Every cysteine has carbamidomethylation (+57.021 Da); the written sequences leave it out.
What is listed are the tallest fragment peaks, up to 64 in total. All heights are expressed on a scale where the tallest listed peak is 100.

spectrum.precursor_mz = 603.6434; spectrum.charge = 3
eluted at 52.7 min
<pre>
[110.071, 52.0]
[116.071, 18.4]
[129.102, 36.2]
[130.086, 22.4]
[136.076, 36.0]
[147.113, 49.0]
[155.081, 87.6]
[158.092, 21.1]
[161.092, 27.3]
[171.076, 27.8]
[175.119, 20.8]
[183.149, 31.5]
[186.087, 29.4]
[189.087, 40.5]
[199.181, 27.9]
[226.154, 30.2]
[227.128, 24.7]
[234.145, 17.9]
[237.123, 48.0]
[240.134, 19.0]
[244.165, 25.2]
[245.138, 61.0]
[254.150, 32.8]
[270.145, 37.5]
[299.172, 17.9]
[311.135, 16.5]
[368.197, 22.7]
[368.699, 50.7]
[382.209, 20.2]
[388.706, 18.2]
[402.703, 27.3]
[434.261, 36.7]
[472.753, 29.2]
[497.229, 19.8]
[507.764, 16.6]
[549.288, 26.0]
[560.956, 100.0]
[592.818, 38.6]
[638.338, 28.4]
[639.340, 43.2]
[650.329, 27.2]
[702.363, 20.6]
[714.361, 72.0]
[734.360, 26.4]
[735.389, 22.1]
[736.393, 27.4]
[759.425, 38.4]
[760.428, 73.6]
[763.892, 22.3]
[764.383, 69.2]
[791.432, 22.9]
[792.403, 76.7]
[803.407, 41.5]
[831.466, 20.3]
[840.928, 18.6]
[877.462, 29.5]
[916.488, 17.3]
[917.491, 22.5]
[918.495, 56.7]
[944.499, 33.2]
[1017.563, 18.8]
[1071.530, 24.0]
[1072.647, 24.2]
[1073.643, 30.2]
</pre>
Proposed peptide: GAPGVGADIGHINTN[+0.9840]STVK (prob. 95%)
Modifications: deamidation on N15
Formula: C76H125N23O28
Precursor mass error: +1.1 ppm
Backbone bonds with an ion: 12 of 18
Species: Phaffia rhodozyma
Neutral mass: 1807.908 Da
Order not shown by the fragments: G1-A2, G6-D8, I9-G10, S16-V18
Interpreted peaks: 560.956 y17^3 | 792.403 y16^2 | 714.361 y14^2 | 764.383 y7 | 110.071 immonium H | 147.113 y1 | 592.818 y11^2 | 434.261 y4 | 129.102 y1-18 | 254.150 internal PGV | 877.462 y8 | 650.329 y6 | 549.288 y5 | 130.086 y1-17 | 763.892 y15^2 | 382.209 b5 | 840.928 y17^2 | 507.764 y9^2

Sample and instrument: Biological source: Phaffia rhodozyma. Recorded for this sample: strain: CBS 6938; genotype: wild type; material: cells; time: 12 h culture; extract: K-ε-GG ubiquitin remnant peptide enrichment. Peptides were generated by digestion with trypsin. Fragmentation: HCD; instrument: Q Exactive HF-X.